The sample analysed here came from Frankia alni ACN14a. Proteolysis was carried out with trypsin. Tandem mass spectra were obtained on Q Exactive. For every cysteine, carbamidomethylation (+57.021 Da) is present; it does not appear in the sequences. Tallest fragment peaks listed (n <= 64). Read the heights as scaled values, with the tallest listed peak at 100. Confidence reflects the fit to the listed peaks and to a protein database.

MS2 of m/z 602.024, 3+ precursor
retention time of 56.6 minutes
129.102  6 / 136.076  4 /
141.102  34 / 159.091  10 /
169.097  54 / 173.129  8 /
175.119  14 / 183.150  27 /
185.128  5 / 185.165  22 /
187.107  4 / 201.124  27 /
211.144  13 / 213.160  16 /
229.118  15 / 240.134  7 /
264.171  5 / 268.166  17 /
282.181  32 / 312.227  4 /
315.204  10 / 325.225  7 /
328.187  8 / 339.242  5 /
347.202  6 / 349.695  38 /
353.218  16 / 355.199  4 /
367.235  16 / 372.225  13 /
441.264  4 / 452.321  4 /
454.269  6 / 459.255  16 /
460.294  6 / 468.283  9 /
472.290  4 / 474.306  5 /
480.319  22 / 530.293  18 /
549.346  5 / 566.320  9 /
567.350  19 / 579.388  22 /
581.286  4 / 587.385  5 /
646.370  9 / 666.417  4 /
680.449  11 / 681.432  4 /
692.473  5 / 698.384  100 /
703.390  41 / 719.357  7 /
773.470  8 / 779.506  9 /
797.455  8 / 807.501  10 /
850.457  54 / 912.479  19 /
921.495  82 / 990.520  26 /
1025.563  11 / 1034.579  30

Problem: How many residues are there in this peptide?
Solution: 19 residues long.

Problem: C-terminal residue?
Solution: K (lysine).

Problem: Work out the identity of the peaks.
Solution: 315.204: y3; 372.225: y4; 459.255: y5; 530.293: y6; 698.384: y8; 349.695: y8++; 797.455: y9; 912.479: y10; 1025.563: y11; 201.124: b2; 468.283: b5; 567.350: b6; 779.506: b8; 129.102: y1-H2O; 355.199: y4-NH3; 549.346: b6-H2O; 173.129: a2; 240.134: internal-PAA; 268.166: internal-PAV; 312.227: internal-VVL; 328.187: internal-VID; 367.235: internal-PAVV; 480.319: internal-PAVVL; 579.388: internal-PAVVLV

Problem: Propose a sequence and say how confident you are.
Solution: LSPAVVLVIDVPAASGPAK (0.99)
Looks chimeric with: APIAFGWLTAR (2+, m/z 601.84): 169.097: b2; 175.119: y1; 282.181: b3; 347.202: y3; 353.218: b4; 646.370: y5; 703.390: y6; 850.457: y7; 921.495: y8; 1034.579: y9